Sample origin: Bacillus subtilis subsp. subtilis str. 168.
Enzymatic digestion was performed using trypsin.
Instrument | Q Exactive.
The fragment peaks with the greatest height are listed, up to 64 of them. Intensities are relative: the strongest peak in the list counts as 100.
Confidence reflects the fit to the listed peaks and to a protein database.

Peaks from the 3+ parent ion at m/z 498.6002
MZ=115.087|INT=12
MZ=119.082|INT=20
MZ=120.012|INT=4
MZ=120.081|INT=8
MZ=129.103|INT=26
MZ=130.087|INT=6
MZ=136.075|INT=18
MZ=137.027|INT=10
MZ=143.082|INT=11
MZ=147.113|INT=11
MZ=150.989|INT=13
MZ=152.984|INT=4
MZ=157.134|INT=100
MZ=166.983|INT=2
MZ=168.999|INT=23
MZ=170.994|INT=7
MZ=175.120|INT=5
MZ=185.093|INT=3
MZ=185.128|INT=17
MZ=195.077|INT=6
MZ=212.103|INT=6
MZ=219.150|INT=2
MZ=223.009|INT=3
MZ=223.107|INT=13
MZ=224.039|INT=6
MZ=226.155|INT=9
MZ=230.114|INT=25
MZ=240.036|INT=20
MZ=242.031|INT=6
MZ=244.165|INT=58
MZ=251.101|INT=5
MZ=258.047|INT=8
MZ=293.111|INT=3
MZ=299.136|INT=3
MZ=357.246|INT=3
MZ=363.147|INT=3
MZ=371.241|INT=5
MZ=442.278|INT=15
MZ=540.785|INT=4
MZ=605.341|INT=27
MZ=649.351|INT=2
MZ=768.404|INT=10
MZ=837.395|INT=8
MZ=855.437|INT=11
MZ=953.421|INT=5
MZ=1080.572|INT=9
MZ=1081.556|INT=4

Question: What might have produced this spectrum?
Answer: AITQSESKYEIPK
Chance of being right: 99%

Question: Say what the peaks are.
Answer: y1-H2O 129.103 | y1-NH3 130.087 | imm(Y) 136.075 | y1 147.113 | a2 157.134 | b2 185.128 | y2-H2O 226.155 | y2 244.165 | y3 357.246 | y9^2 540.785 | y5 649.351 | y9 1080.572

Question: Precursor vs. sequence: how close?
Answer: Calculation gives m/z 498.5997, hence an error of +1.0 ppm.

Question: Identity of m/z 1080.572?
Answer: That's y9 at m/z 1080.572, in other words the last 9 residues (SESKYEIPK), charge 1+.

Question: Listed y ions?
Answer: y1, y2, y3, y5 and y9.